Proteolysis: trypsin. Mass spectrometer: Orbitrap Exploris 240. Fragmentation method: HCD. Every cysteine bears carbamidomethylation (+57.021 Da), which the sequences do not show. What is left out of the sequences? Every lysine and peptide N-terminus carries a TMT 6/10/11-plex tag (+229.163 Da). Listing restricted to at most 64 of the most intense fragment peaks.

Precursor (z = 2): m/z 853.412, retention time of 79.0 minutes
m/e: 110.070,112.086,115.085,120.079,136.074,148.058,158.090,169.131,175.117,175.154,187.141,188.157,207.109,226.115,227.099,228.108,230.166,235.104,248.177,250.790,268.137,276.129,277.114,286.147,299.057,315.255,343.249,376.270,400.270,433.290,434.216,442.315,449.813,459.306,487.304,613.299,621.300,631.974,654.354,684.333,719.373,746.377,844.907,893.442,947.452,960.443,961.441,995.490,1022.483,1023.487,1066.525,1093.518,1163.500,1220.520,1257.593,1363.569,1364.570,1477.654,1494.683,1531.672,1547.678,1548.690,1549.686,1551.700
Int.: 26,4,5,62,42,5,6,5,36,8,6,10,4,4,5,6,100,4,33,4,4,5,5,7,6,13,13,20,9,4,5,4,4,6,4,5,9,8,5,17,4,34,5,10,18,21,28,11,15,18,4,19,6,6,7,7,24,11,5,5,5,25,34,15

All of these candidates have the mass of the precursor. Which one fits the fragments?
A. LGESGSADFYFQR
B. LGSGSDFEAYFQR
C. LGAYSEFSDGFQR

Answer B: LGSGSDFEAYFQR.

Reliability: 99%
Peaks accounted for: R-NH3 immonium = 112.086, F immonium = 120.079, Y immonium = 136.074, y1-NH3 = 158.090, y1 = 175.117, cleaved tag = 230.166, y2-NH3 = 286.147, a1 = 315.255, b1 = 343.249, b2 = 400.270, a3 = 459.306, b3 = 487.304, y4 = 613.299, y5 = 684.333, b6 = 746.377, b7 = 893.442, y7 = 960.443, b8 = 1022.483, b8 iso1 = 1023.487, b9 = 1093.518, y12 = 1363.569